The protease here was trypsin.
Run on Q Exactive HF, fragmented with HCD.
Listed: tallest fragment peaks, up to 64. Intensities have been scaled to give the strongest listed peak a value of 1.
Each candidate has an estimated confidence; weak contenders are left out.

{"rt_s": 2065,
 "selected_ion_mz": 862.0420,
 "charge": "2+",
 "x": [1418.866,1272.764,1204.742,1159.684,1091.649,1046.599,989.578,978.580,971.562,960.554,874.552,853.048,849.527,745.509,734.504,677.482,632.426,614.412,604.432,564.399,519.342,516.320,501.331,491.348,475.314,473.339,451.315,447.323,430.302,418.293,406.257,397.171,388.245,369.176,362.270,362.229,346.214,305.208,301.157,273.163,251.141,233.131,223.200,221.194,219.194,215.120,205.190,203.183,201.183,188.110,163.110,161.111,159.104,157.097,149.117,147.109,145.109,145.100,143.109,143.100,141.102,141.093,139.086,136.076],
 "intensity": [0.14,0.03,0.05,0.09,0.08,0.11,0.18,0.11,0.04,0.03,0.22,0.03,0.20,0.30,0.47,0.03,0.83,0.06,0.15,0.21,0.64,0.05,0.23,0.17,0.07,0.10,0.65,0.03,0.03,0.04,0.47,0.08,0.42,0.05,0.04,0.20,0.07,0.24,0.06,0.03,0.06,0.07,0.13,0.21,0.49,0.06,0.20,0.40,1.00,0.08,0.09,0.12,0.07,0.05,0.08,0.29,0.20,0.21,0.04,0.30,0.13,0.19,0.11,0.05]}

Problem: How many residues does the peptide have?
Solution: 10 amino acid residues.

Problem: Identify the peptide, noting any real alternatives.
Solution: [iTRAQ8plex]-TLLIEN[Deamidated]GILK[iTRAQ8plex]
Chance of being right: 99%

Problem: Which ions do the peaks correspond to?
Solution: {"whole tag": 305.208, "b1": 406.257, "y1": 451.315, "a2": 491.348, "b2-H2O": 501.331, "b2": 519.342, "y2": 564.399, "a3": 604.432, "b3-H2O": 614.412, "b3": 632.426, "y3": 677.482, "y4": 734.504, "b4": 745.509, "y5": 849.527, "b5": 874.552, "y6-H2O": 960.554, "b6-H2O": 971.562, "y6": 978.580, "b6": 989.578, "b7": 1046.599, "y7": 1091.649, "b8": 1159.684, "y8": 1204.742, "b9": 1272.764}

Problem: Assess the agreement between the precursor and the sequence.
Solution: Referenced to the computed m/z of 862.0449, the error is -3.4 ppm.

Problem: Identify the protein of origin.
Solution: Putative modulator of DNA gyrase (MAE_33710, B0JMA8), residues 333 to 342.

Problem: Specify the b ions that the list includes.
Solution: b1, b2, b3, b4, b5, b6, b7, b8 and b9.